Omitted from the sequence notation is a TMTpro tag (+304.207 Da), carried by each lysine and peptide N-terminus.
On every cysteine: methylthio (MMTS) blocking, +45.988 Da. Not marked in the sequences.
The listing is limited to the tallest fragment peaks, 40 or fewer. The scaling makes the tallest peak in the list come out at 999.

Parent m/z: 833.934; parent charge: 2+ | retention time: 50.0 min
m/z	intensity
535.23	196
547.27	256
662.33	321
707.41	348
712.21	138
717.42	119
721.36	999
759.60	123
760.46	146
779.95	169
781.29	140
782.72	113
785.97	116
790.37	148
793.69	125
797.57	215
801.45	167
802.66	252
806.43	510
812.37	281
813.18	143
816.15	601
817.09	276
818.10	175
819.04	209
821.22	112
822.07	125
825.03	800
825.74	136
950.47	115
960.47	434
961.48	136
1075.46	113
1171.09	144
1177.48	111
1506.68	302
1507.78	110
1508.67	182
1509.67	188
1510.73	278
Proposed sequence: SSIDNENLVSER
Confidence: 0.90
Other contenders: nothing close
Calculated mass: 1665.8494 Da; Intensity explained: 25%; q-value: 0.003; From protein: A-kinase anchor protein 9 (AKAP9, Q99996); Residues: 1641-1652; Order taken from the database: S1-I3, N7-L8, V9-R12
Fragment ions:
535.23	196	unknown
547.27	256	unknown
662.33	321	unknown
707.41	348	b(4)
712.21	138	unknown
717.42	119	y(6)
721.36	999	unknown
759.60	123	unknown
760.46	146	unknown
779.95	169	unknown
781.29	140	unknown
782.72	113	unknown
785.97	116	unknown
790.37	148	unknown
793.69	125	unknown
797.57	215	unknown
801.45	167	unknown
802.66	252	unknown
806.43	510	unknown
812.37	281	unknown
813.18	143	unknown
816.15	601	unknown
817.09	276	unknown
818.10	175	unknown
819.04	209	unknown
821.22	112	b(5)
822.07	125	unknown
825.03	800	precursor-H2O²⁺
825.74	136	precursor-NH3²⁺
950.47	115	b(6)
960.47	434	y(8)
961.48	136	y(8)+i
1075.46	113	y(9)
1171.09	144	unknown
1177.48	111	b(8)
1506.68	302	unknown
1507.78	110	unknown
1508.67	182	unknown
1509.67	188	unknown
1510.73	278	unknown

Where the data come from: The sample is from Homo sapiens. The sample: strain: neuroblastoma cell line expressing inducible ALK-BirA*; material: cells; extract: streptavidin pull-down of biotinylated proteins. The sample was digested using trypsin. Instrument used: Orbitrap Fusion Lumos. Fragmentation used: CID. The fragment scans are low resolution (about ±0.5 m/z).